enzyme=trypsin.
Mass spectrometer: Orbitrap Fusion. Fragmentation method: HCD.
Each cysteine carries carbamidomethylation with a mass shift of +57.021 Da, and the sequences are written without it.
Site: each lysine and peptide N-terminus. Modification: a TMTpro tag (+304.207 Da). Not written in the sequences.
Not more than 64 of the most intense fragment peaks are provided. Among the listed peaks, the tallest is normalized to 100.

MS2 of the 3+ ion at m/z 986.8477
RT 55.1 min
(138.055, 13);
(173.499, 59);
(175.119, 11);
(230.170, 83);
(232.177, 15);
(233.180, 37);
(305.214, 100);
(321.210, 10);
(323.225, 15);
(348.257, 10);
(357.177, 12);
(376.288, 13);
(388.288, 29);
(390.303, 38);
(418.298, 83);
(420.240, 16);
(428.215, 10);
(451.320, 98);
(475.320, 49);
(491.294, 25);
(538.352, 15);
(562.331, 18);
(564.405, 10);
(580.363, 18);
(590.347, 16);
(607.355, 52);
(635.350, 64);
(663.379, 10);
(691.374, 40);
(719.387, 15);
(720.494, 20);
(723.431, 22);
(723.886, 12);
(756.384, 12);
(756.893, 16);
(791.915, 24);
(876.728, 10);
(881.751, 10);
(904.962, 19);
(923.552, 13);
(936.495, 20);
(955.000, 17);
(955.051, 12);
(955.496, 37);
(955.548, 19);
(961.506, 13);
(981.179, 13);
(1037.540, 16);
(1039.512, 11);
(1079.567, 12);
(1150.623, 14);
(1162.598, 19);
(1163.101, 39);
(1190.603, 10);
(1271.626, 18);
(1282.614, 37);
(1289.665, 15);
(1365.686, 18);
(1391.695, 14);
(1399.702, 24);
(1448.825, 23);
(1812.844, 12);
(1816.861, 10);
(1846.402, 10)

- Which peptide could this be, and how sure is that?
  LGCPGFTLPEHRPNPEEGGASK, 99%

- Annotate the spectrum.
  y1 at 451.320; y2 at 538.352; y5 at 723.431; y10 at 1289.665; y12(2+) at 791.915; y14(2+) at 904.962; y15(2+) at 961.506; y19(2+) at 1162.598; b1 at 418.298; b2 at 475.320; b3 at 635.350; b6 at 936.495; b7 at 1037.540; b8 at 1150.623; a1 at 390.303; a3 at 607.355; p-17(3+) at 981.179; whole tag at 305.214; y19(2+) 13C at 1163.101

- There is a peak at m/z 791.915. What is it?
  Peak at m/z 791.915, assigned y12(2+): the last 12 residues (HRPNPEEGGASK), charge 2+.

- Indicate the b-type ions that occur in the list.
  b1, b2, b3, b6, b7 and b8.

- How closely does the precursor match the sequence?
  The calculated m/z equals 986.8511; accordingly, the error equals -3.4 ppm.

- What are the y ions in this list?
  y1, y2, y5, y10, y12, y14, y15 and y19.